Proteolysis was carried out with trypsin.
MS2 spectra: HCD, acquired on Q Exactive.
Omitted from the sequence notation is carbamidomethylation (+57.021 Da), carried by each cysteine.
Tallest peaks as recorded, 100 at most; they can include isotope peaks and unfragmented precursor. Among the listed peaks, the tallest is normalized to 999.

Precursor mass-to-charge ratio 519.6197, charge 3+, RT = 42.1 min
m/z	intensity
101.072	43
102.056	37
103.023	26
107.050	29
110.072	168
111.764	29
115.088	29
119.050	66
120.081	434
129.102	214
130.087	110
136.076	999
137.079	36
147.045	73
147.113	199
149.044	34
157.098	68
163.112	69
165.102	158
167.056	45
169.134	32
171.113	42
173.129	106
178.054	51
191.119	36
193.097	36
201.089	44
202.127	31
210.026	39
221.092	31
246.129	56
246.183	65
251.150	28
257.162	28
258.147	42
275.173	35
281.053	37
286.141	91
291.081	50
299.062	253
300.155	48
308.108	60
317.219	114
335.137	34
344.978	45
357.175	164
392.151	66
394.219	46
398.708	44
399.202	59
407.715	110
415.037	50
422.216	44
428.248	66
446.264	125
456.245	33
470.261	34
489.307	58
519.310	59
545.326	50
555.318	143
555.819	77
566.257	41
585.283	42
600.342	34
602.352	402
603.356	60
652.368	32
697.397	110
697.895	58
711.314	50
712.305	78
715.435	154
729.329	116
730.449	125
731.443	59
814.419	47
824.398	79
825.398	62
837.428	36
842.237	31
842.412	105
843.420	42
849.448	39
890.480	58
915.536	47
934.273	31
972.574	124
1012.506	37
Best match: YGNLHGSILGVEAVK
Match confidence: near certain, 99%
Close rivals: none
Calculated mass: 1555.8358 Da
Mass error: +0.9 ppm
Intensity explained: 61%
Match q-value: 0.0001
Fragment matches:
147.113 → y1 +K
246.183 → y2 +V
317.219 → y3 +A
446.264 → y4 +E
545.326 → y5 +V
602.352 → y6 +G
715.435 → y7 +L
915.536 → y9 +SI
972.574 → y10 +G
555.318 → y11²⁺ +H
697.397 → y14²⁺ +GNL
221.092 → b2 +YG
335.137 → b3 +N
585.283 → b5 +LH
729.329 → b7 +GS
842.412 → b8 +I
1012.506 → b10 +LG
129.102 → y1-H2O
130.087 → y1-NH3
428.248 → y4-H2O
711.314 → b7-H2O
712.305 → b7-NH3
824.398 → b8-H2O
193.097 → a2
814.419 → a8
157.098 → internal-GV
171.113 → internal-LG
201.089 → internal-EA
251.150 → internal-LH
258.147 → internal-GSI
286.141 → internal-GVE
300.155 → internal-VEA
357.175 → internal-GVEA
422.216 → internal-GNLH
102.056 → Imm-E
110.072 → Imm-H
136.076 → Imm-Y
137.079 → Imm-Y M+1
555.819 → y11²⁺ M+1
603.356 → y6 M+1
697.895 → y14²⁺ M+1
825.398 → b8-H2O M+1
843.420 → b8 M+1